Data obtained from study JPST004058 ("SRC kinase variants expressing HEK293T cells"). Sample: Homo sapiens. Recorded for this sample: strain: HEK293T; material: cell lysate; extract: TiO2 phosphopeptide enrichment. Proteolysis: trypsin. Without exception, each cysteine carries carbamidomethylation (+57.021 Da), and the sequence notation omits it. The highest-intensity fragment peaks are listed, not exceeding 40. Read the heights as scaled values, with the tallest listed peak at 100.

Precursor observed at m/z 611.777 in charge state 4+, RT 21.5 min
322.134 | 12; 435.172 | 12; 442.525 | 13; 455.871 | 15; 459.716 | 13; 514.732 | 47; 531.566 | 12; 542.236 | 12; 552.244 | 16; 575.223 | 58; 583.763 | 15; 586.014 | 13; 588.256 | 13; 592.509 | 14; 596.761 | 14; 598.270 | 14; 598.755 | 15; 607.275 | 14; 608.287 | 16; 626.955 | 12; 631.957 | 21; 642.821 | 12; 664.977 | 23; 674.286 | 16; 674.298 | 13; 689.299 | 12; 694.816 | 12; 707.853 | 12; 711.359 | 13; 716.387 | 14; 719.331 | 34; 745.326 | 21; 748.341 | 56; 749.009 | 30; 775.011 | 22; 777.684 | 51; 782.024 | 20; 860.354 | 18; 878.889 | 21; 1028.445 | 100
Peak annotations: {"1028.445": "y9", "575.223": "y4", "748.341": "y21+++", "514.732": "y9++", "719.331": "y20+++", "664.977": "y19+++", "631.957": "y18+++", "878.889": "y17++", "745.326": "b7", "860.354": "y7", "674.286": "y5"}
Top candidate: NSSYVHGGLDSNGKPADAVY[Phospho]GQK (confidence 0.99)
Calculated mass: 2443.0805 Da
Precursor neutral mass: 2443.079 Da
Order not shown by the fragments: N1-S2, G8-K14, P15-A16, D17-A18, Y20-K23